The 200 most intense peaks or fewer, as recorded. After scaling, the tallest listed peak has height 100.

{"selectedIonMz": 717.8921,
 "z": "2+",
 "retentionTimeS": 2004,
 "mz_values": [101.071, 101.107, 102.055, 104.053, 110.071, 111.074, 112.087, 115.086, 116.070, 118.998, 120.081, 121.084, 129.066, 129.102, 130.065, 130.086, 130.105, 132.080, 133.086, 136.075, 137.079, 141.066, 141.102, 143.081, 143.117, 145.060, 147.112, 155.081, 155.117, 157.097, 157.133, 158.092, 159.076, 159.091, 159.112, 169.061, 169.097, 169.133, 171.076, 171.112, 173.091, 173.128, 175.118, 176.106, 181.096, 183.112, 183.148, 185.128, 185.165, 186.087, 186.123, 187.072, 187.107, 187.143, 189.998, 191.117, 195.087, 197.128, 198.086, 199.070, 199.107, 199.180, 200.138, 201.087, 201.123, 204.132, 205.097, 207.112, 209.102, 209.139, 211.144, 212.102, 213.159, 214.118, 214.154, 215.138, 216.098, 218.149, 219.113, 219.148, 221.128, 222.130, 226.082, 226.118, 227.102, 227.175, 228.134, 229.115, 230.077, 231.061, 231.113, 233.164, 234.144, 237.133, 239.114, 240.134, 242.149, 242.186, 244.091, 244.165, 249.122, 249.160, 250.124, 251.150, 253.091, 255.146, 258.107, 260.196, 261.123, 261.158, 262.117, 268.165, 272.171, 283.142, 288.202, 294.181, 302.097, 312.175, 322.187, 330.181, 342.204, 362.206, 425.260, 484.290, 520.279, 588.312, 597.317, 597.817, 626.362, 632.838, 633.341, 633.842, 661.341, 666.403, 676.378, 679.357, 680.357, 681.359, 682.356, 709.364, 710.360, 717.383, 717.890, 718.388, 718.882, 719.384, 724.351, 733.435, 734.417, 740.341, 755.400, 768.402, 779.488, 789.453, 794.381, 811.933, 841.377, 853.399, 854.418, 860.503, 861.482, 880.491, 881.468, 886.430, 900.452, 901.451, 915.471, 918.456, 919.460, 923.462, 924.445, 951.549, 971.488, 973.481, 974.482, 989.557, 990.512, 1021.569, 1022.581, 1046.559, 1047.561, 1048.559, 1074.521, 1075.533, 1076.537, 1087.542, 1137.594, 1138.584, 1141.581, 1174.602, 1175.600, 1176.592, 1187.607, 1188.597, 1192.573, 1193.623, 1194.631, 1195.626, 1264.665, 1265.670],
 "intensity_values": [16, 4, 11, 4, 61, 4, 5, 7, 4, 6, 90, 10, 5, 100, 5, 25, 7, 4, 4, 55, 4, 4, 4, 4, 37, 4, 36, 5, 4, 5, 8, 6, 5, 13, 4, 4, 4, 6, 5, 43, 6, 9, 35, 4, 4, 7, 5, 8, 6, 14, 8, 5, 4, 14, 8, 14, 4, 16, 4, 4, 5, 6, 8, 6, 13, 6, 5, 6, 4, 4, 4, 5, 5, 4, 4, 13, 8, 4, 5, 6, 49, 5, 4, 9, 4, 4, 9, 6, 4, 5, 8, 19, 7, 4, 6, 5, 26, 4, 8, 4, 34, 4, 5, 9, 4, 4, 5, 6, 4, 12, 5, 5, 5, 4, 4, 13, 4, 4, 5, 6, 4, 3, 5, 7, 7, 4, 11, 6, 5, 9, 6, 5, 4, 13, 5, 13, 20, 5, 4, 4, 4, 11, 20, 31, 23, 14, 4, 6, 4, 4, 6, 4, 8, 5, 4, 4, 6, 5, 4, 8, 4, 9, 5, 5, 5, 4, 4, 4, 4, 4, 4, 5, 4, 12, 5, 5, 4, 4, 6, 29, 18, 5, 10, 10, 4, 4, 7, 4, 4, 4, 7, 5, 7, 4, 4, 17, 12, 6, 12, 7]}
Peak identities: 147.11 (y1 +K), 294.18 (y2 +F), 520.28 (y4 +PE), 676.38 (y5 +R), 789.45 (y6 +L), 860.50 (y7 +A), 1046.56 (y9 +GE), 1193.62 (y10 +F), 597.32 (y10^2), 1264.67 (y11 +A), 632.84 (y11^2), 171.11 (b2 +AV), 242.15 (b3 +A), 129.10 (y1-H2O), 130.09 (y1-NH3), 588.31 (y10-H2O^2), 143.12 (a2), 214.15 (a3), 717.89 (precursor^2), 258.11 (GEA internal), 101.11 (immonium K), 102.06 (immonium E), 112.09 (immonium R-NH3), 120.08 (immonium F), 121.08 (immonium F isotope), 130.11 (y1-H2O isotope), 597.82 (y10^2 isotope), 633.34 (y11^2 isotope), 633.84 (y11^2 2nd isotope), 718.39 (precursor^2 isotope), 1047.56 (y9 isotope), 1048.56 (y9 2nd isotope), 1194.63 (y10 isotope), 1195.63 (y10 2nd isotope), 1265.67 (y11 isotope)
Proposed peptide: AVAFGEALRPEFK (confidence 0.99)
PTMs: none | Formula: C67H103N17O18 | Monoisotopic mass: 1433.7667 Da | Mass error: +2.1 ppm | Share of listed intensity explained: 35% | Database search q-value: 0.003

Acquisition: Recorded for this sample: organism: marine metagenome; material: seawater viral concentrate; extract: exoproteins 10 kDa to 0.2 µm, TCA/acetone precipitated. Protease used: trypsin. Setup: Q Exactive, HCD.